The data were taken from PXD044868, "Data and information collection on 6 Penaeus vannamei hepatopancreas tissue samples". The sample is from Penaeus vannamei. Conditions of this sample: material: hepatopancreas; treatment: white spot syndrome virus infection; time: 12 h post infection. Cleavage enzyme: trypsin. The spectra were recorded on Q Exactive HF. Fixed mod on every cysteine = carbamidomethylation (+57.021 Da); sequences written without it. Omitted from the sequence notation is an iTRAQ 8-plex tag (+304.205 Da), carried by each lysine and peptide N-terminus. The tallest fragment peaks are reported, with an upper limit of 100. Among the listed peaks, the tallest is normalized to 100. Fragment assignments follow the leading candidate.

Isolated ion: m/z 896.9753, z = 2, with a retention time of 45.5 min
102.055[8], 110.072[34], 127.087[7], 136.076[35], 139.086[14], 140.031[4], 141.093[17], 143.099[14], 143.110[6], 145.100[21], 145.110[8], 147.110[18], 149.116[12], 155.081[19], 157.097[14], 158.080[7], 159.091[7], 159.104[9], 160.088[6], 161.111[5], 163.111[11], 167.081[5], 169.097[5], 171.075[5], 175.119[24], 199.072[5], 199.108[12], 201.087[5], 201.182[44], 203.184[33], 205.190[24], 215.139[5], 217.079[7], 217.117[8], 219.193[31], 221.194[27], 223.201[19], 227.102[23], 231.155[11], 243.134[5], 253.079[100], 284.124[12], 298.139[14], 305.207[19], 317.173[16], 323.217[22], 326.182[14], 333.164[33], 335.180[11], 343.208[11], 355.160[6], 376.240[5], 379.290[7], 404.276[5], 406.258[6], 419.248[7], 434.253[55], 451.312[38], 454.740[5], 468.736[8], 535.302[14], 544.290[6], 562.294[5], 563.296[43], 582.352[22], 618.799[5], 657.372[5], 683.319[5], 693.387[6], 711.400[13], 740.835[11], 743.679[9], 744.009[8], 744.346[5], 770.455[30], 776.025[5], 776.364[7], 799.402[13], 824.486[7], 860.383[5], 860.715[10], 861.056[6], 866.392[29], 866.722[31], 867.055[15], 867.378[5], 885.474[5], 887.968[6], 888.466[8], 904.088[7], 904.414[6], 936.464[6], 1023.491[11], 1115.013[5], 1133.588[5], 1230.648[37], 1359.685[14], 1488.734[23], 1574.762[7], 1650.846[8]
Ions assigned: y(1) +R 175.119 | y(3) +PA 343.208 | y(5) +SN 544.290 | y(6) +L 657.372 | y(7) +L 770.455 | y(8) +D 885.474 | y(10) +TF 1133.588 | y(11) +P 1230.648 | y(12) +E 1359.685 | b(1) +E 434.253 | b(2) +E 563.296 | b(6) 1023.491 | y(3)-NH3 326.182 | a(1) 406.258 | a(2) 535.302 | precursor-H2O^2 887.968 | precursor-NH3^2 888.466 | E immonium 102.055
Leading candidate: EEPTFDLLSNPAR (prob. 99%)
Modifications: only the fixed ones
Chemical formula: C72[13C]7H125N20[15N]O26
Share of listed intensity explained: 21%
Bonds covered: 9 of 12
Residues whose order the peaks leave open: T4-F5, S9-N10, P11-A12